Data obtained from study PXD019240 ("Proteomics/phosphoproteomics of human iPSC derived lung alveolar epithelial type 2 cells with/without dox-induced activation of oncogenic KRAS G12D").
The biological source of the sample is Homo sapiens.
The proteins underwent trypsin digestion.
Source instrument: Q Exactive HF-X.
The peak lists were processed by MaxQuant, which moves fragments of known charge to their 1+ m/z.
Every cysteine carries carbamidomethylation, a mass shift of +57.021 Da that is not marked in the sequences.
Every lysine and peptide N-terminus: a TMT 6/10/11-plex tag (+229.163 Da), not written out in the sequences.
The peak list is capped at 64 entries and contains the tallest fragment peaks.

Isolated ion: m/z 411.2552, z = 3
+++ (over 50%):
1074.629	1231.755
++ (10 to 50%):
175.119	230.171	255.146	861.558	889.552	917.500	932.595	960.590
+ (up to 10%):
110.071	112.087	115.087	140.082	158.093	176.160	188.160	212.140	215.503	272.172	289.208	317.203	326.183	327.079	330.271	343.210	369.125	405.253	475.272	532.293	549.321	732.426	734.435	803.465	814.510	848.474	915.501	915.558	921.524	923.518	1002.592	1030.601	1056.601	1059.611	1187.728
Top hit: STGGKAPR
Probability: 99%
Other contenders: -
Molecular formula: C47[13C]8H96N14[15N]2O15 | Theoretical neutral mass: 1230.7450 Da | Share of listed intensity explained: 57% | Cleavages seen: 7 of 7 | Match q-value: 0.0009 | Observed mass: 1230.744 Da | Order not shown by the fragments: none
Peak annotations: 112.087 imm R-NH3, 158.093 y1-NH3, 175.119 y1, 230.171 cleaved tag, 255.146 y2-NH3, 272.172 y2, 289.208 a1, 317.203 b1, 326.183 y3-NH3, 343.210 y3, 405.253 prec-H2O^3, 475.272 b3, 532.293 b4, 814.510 y6, 861.558 a5, 889.552 b5, 915.558 y7, 932.595 a6, 960.590 b6, 1231.755 prec